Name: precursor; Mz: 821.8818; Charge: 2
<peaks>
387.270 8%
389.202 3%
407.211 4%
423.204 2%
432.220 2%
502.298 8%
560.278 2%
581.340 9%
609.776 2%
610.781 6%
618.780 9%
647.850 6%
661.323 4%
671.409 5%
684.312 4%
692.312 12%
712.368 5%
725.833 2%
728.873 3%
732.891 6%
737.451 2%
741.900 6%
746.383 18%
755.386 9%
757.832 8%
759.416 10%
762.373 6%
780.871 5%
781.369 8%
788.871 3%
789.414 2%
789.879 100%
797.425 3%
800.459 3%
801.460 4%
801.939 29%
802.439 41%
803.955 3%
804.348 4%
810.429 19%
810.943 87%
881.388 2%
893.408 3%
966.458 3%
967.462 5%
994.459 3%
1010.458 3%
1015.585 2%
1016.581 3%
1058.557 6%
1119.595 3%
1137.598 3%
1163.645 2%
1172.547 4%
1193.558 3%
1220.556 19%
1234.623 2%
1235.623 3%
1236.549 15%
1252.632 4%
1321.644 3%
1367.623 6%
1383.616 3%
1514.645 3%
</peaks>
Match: KMFPETM[+15.9949]TTQQER, weak, 55%; or KM[+15.9949]FPETMTTQQER, very weak, 35%
Precursor neutral mass: 1641.749 Da
Fragment ions, taking the likeliest candidate: 432.220 y3, 560.278 y4, 661.323 y5, 762.373 y6, 1010.458 y8, 1236.549 y10, 618.780 y10++, 1383.616 y11, 692.312 y11++, 1514.645 y12, 757.832 y12++, 407.211 b3, 881.388 b7, 1172.547 y10-CH4SO, 609.776 y10-H2O++, 725.833 y12-CH4SO++, 389.202 b3-H2O, 789.879 p-CH4SO++

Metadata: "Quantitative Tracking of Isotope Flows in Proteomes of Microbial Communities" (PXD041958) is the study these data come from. Recorded for this sample: organism: acid mine drainage microbial community; material: biofilm; time: time point 0; setting: laboratory bioreactor, 40 °C, aerobic. Proteolysis was carried out with trypsin. The peptide ions were fragmented by CID; the mass spectrometer was LTQ Orbitrap Velos.